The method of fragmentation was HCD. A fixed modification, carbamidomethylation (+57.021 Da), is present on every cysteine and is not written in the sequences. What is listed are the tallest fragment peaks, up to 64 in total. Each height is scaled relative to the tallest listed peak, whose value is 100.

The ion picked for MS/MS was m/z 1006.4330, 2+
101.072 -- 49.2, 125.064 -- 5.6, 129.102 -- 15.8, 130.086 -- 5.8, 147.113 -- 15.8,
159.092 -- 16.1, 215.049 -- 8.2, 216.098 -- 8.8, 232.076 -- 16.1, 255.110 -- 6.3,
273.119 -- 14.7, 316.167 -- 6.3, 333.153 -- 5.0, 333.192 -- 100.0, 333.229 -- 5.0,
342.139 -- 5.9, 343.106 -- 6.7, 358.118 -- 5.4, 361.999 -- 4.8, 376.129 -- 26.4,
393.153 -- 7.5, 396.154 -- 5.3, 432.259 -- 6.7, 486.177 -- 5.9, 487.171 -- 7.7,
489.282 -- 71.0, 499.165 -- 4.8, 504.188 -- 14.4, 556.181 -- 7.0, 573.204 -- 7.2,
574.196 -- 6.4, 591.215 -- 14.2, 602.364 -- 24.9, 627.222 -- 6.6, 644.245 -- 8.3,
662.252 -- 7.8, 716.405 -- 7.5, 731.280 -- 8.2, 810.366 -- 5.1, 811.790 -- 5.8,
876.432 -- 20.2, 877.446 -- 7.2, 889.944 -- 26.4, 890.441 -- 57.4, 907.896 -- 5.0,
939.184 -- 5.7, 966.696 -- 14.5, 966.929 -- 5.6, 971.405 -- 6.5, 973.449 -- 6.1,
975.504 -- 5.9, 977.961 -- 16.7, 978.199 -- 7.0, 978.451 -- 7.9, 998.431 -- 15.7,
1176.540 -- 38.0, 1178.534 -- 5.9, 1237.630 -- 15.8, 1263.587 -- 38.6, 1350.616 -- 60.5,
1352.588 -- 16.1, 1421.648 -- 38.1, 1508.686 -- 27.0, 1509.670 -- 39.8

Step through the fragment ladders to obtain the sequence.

The neutral mass is 2010.851 Da for the 2+ precursor at m/z 1006.4330.

Beginning at water plus a proton (19.018), read the y ions from the C-terminus:
y1 147.113: +128.095 = K
y2 333.192: +186.079 = W
y3 432.259: +99.067 = V
y4 489.282: +57.023 = G
y5 602.364: +113.082 = L/I
y6 716.405: +114.041 = N
y7 876.432: +160.027 = C(+57.02)
y ion 1176.540: +300.108 = tentatively H + Y, or N + W, order unknown
y ion 1263.587: +87.047 = S
y ion 1350.616: +87.029 = S
y ion 1421.648: +71.032 = A
y ion 1508.686: +87.038 = S
Last y ion to whole peptide (MH+): 503.17 = a stretch that the mass alone does not identify

b ladder, read from the N-terminal end, beginning with a proton (1.007):
b2 216.098: +215.091 = tentatively N + T, or Q + S, order unknown
b3 376.129: +160.031 = C(+57.02)
b4 504.188: +128.059 = Q
b5 591.215: +87.027 = S
b6 662.252: +71.037 = A

Sequence with mass gaps: (215.091 Da)CQSASS(300.108 Da)CNLGVWK. Read L as L or I.

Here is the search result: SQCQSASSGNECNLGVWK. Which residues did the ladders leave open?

SQ accounts for the 215.091 gap (calc. 215.091).
GNE accounts for the 300.108 gap (calc. 300.107).
Whole peptide: calculated 2010.852 Da, measured 2010.851.

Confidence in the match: 99%
Fragment assignments: {"y2": 333.192, "y4": 489.282, "y12": 1350.616, "immonium Q": 101.072, "y11": 1263.587, "y13": 1421.648, "y10": 1176.540, "y14": 1508.686, "b3": 376.129, "y5": 602.364, "y7": 876.432, "immonium W": 159.092, "y1-H2O": 129.102, "y1": 147.113, "b4": 504.188, "b5": 591.215, "b2": 216.098, "b6-H2O": 644.245, "b7-H2O": 731.280, "b6": 662.252, "y6": 716.405, "b5-H2O": 573.204, "y3": 432.259, "b5-NH3": 574.196, "y2-NH3": 316.167, "b4-H2O": 486.177, "y1-NH3": 130.086, "b3-H2O": 358.118, "y15-NH3 2+": 810.366}